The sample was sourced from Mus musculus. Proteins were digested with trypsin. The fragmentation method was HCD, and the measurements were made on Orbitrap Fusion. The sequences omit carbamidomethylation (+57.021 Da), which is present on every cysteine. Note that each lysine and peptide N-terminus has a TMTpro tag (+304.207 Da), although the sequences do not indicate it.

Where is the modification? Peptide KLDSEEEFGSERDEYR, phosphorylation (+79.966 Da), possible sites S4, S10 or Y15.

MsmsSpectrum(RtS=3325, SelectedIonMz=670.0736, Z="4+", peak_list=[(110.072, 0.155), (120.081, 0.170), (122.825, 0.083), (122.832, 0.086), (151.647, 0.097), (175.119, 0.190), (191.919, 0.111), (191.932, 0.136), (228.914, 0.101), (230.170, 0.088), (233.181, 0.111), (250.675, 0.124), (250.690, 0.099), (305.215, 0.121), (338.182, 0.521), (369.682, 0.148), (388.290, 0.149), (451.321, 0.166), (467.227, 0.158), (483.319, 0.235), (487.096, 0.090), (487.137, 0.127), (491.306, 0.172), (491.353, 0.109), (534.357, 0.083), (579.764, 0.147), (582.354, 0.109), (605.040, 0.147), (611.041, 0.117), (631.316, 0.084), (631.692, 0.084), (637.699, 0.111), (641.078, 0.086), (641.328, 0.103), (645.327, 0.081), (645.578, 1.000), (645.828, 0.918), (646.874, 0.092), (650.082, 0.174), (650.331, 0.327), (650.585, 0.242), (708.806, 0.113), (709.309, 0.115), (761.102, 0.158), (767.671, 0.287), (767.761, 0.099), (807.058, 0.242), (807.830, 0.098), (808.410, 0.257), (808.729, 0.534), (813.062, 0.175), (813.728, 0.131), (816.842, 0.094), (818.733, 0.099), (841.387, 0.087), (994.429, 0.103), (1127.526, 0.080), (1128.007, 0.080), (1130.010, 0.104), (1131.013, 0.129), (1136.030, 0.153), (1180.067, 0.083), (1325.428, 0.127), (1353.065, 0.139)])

The observation of y9^2+ at 579.764 and y11^2+ at 708.806 is consistent with S4 and inconsistent with S10. A fit to y2 at 338.182, y5^2+ at 369.682 and y3 at 467.227 is obtained with S4 and not with Y15. The site turns out to be S4: KLDS[+79.9663]EEEFGSERDEYR.

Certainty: confident
Interpreted peaks: p-98^4+ 645.578 | p-98^4+ isotope 645.828 | y2 338.182 | b3^2+ 483.319 | y1 175.119 | imm. F 120.081 | y3 467.227 | y5^2+ 369.682 | y9^2+ 579.764 | intact tag 305.215 | y11^2+ isotope 709.309 | y11^2+ 708.806 | b5-98^2+ 582.354 | y8-17 994.429 | b6-98^2+ 646.874